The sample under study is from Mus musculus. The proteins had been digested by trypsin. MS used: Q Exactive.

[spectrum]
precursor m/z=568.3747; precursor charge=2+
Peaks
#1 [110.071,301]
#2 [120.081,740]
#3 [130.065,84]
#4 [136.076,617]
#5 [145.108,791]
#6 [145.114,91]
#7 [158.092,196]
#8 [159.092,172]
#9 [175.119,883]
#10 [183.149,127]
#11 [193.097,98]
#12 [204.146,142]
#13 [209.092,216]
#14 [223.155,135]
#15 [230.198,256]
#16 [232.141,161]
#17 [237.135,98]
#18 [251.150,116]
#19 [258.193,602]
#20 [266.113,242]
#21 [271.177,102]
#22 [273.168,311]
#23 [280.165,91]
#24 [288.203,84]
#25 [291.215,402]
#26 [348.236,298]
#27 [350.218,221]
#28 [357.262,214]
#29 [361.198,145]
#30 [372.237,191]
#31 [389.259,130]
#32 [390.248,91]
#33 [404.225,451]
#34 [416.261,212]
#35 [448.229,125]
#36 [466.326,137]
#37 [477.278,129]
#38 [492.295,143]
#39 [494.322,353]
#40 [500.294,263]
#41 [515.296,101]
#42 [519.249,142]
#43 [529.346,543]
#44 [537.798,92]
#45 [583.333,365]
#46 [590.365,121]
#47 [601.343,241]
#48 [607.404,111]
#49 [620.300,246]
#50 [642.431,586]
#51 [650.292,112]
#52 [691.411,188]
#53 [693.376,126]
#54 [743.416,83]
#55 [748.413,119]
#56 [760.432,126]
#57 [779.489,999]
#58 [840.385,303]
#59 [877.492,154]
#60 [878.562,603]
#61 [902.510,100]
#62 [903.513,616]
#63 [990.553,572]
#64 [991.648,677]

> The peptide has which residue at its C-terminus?
Arginine (R).

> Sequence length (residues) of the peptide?
Its length is 9 residues.

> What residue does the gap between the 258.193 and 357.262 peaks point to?
The separation is 99.069, consistent with valine (V) at residue mass 99.068.

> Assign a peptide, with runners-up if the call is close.
(itraq4)-LVHIIGALR (99%)

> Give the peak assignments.
- 779.49: y7
- 175.12: y1
- 145.11: cleaved tag
- 878.56: y8
- 258.19: b1
- 642.43: y6
- 529.35: y5
- 494.32: b3
- 110.07: imm(H)
- 230.20: a1
- 350.22: VHI internal
- 357.26: b2
- 416.26: y4
- 158.09: y1-NH3
- 466.33: a3
- 389.26: b6++
- 607.40: b4
- 271.18: y2-NH3
- 390.25: y7++
- 288.20: y2

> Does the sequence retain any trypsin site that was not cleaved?
No, none.

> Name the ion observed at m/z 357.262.
Peak m/z 357.262 -> b2: the first 2 residues (LV), charge 1+.

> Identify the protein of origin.
Transmembrane protein 43 (Tmem43, Q9DBS1), residues 88 to 96.

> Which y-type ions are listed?
y1, y2, y4, y5, y6, y7 and y8.